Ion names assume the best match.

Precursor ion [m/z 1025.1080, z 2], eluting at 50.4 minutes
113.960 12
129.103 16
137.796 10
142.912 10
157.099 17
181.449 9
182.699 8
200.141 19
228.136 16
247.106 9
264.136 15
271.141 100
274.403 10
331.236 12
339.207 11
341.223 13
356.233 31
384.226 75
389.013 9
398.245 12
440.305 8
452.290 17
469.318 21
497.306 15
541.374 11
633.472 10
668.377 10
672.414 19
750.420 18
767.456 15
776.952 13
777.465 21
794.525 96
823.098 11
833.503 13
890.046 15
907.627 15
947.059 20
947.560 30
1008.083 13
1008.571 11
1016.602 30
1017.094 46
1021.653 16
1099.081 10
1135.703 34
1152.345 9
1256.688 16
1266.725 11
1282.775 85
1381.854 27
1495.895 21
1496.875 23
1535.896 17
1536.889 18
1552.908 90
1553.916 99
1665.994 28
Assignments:
331.24 y3 +LAK
541.37 y5 +PL
794.53 y7 +PR
907.63 y8 +I
1021.65 y9 +N
1135.70 y10 +N
1282.78 y11 +F
1381.85 y12 +V
1495.90 y13 +N
1552.91 y14 +G
776.95 y14++
1665.99 y15 +L
833.50 y15++
890.05 y16++ +L
947.06 y17++ +N
157.10 b2 +GV
271.14 b3 +N
384.23 b4 +L
497.31 b5 +L
668.38 b7 +GN
767.46 b8 +V
200.14 y2-H2O
1535.90 y14-NH3
750.42 b8-NH3
129.10 a2
356.23 a4
469.32 a5
1016.60 precursor-NH3++
228.14 int NL
341.22 int NLL
398.25 int NLLG
947.56 y17++ isotope
1536.89 y14-NH3 isotope
1553.92 y14 isotope
Putative IDs:
1. GVNLLGNVFNNIPRPLLAK - confident
Modifications: none
Elemental formula: C94H157N27O24
Calculated mass: 2048.1895 Da
Error: +5.8 ppm
Cleavages seen: 13 of 18
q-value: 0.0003
Source protein: DRTGG domain-containing protein (SAMN02745219_01242, A0A1M6EMC6)
Precursor neutral mass: 2048.201 Da
Order not shown by the fragments: G1-V2, P13-R14, P15-L16, L17-K19

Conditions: The sample originates from Desulfofundulus sp. TPOSR. Sample details: strain: TPOSR (DSM 110707); genome: GCF_011393055.1; material: cells; treatment: lactate (20 mM) as electron donor; time: mid-exponential phase. Proteins were subjected to digestion with trypsin. Instrument and fragmentation method: Orbitrap Exploris 480, HCD.